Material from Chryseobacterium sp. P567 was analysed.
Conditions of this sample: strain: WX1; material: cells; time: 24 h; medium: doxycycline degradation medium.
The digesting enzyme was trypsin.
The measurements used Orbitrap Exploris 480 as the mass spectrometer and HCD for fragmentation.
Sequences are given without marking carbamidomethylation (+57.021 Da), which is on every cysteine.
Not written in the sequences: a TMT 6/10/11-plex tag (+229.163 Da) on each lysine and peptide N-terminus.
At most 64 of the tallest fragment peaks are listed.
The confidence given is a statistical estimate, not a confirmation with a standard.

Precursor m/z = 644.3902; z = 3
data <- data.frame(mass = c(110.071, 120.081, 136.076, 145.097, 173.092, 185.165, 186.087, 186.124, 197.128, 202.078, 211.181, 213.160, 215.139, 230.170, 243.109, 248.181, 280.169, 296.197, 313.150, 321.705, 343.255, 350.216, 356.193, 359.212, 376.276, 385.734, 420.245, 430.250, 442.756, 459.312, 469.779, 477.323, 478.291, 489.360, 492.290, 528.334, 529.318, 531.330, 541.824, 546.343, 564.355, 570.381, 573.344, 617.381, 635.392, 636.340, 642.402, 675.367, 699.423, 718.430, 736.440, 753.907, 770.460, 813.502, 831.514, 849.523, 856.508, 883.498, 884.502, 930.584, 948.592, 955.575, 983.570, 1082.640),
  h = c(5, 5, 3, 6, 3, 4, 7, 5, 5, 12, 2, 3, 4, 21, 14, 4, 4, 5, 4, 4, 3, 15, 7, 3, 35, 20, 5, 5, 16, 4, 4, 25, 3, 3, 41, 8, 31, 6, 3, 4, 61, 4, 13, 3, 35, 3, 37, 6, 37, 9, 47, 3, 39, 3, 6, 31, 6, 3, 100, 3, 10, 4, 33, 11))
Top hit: EAVLGANVVLTASTK 99%
Monoisotopic mass: 1930.1505 Da; Precursor mass error: -0.9 ppm; Bonds covered: 14 of 14; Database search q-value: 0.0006; Measured neutral mass: 1930.149 Da
Assignments: 145.097: internal-TA-CO, 173.092: internal-TA, 185.165: internal-VL-CO, 186.087: internal-AN, 197.128: internal-LT-H2O, 213.160: internal-VL, 215.139: internal-LT, 230.170: whole tag, 243.109: internal-GAN, 356.193: internal-LGAN, 359.212: b1, 376.276: y1, 430.250: b2, 459.312: y2-H2O, 477.323: y2, 529.318: b3, 546.343: y3-H2O, 564.355: y3, 617.381: y4-H2O, 635.392: y4, 642.402: b4, 699.423: b5, 718.430: y5-H2O, 736.440: y5, 770.460: b6, 831.514: y6-H2O, 849.523: y6, 856.508: a7, 884.502: b7, 930.584: y7-H2O, 948.592: y7, 955.575: a8, 983.570: b8, 1082.640: b9